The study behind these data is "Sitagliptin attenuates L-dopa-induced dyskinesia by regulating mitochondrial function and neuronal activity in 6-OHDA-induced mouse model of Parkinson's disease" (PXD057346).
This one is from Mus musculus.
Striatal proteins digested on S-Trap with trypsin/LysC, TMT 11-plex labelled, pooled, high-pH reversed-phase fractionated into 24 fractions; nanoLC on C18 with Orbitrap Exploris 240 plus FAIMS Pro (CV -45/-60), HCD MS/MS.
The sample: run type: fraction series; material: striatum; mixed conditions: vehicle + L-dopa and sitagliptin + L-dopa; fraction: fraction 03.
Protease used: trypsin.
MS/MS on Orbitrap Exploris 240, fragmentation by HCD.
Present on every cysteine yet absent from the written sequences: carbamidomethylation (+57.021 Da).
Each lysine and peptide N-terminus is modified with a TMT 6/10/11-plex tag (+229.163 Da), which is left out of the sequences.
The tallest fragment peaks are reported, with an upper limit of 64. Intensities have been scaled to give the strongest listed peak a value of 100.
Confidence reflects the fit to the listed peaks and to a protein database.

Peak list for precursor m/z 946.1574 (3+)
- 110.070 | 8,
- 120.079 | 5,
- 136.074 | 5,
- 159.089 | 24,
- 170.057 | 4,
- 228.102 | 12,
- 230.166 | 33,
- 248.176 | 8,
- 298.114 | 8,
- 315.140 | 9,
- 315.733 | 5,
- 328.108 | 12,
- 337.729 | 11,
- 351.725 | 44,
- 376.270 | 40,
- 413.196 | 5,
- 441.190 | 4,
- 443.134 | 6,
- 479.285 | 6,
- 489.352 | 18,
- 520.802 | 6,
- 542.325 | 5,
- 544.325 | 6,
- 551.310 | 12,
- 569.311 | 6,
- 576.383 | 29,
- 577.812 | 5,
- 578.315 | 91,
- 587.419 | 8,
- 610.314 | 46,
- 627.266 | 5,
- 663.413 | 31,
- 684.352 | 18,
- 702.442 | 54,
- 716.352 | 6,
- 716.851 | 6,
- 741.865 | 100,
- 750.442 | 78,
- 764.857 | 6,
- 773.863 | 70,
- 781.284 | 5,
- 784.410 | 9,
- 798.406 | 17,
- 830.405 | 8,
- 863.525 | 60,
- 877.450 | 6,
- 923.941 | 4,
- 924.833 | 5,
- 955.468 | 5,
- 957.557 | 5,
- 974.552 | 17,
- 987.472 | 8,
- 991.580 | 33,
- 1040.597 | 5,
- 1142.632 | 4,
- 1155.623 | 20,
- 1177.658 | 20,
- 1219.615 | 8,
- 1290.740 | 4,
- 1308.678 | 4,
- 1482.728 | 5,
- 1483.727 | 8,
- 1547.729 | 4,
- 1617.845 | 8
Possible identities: {"KDPTGM[Oxidation]DPDDIWQLSSSLK": "firm"}
Formula: C116[13C]12H205N26[15N]3O40S; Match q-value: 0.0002; Protein match: Signal peptidase complex subunit 2 (Spcs2, Q9CYN2); Position in protein: 146-164; Protein's organism: Mus musculus; Observed mass: 2835.450 Da
Peak assignments:
* 159.089 = imm(W)
* 230.166 = whole tag
* 315.140 = int WQ
* 328.108 = int DPD
* 351.725 = b_2++
* 376.270 = y_1
* 441.190 = int PDDI
* 443.134 = int DPDD
* 479.285 = b_5++
* 489.352 = y_2
* 576.383 = y_3
* 587.419 = b_1
* 610.314 = b_7++
* 627.266 = int PDDIW
* 663.413 = y_4
* 702.442 = b_2
* 716.352 = b_9++
* 716.851 = b_9++ 13C
* 750.442 = y_5
* 764.857 = b_10-H2O++
* 773.863 = b_10++
* 830.405 = b_11++
* 863.525 = y_6
* 957.557 = b_5
* 974.552 = y_7-NH3
* 987.472 = b_13++
* 991.580 = y_7
* 1040.597 = b_6-CH4SO
* 1155.623 = b_7-CH4SO
* 1177.658 = y_8
* 1219.615 = b_7
* 1290.740 = y_9
* 1482.728 = b_10-CH4SO
* 1483.727 = b_10-CH4SO 13C
* 1617.845 = y_12